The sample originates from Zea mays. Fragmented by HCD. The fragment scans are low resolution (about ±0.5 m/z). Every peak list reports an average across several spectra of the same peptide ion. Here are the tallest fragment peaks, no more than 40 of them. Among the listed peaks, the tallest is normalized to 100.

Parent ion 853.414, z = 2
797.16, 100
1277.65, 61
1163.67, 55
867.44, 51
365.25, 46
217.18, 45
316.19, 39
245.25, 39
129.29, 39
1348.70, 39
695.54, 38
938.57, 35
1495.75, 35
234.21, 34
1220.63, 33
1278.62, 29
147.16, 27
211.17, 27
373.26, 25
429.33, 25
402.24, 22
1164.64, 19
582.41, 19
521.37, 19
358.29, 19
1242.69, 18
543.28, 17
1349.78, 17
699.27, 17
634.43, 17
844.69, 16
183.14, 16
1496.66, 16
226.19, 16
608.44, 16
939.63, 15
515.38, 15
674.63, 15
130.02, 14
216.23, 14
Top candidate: IPFAGGPQAGDSSGVMSK
How sure: very strong, 99%
Not ruled out: -
PTMs: none
Molecular formula: C73H116N20O25S
Calculated monoisotopic mass: 1704.8141 Da
Bonds covered: 15 of 17
Matched peaks: 129.29 is y1-H2O; 147.16 is y1; 183.14 is a2; 211.17 is b2; 216.23 is y2-H2O; 217.18 is y2-NH3; 234.21 is y2; 358.29 is b3; 365.25 is y3; 429.33 is b4; 515.38 is a6; 521.37 is y5; 543.28 is b6; 582.41 is y12²⁺; 608.44 is y6; 695.54 is y7; 797.16 is y17²⁺; 844.69 is parent-H2O²⁺; 867.44 is y9; 938.57 is y10; 939.63 is y10 iso1; 1163.67 is y12; 1164.64 is y12 iso1; 1220.63 is y13; 1242.69 is b14; 1277.65 is y14; 1278.62 is y14 iso1; 1348.70 is y15; 1349.78 is y15 iso1; 1495.75 is y16; 1496.66 is y16 iso1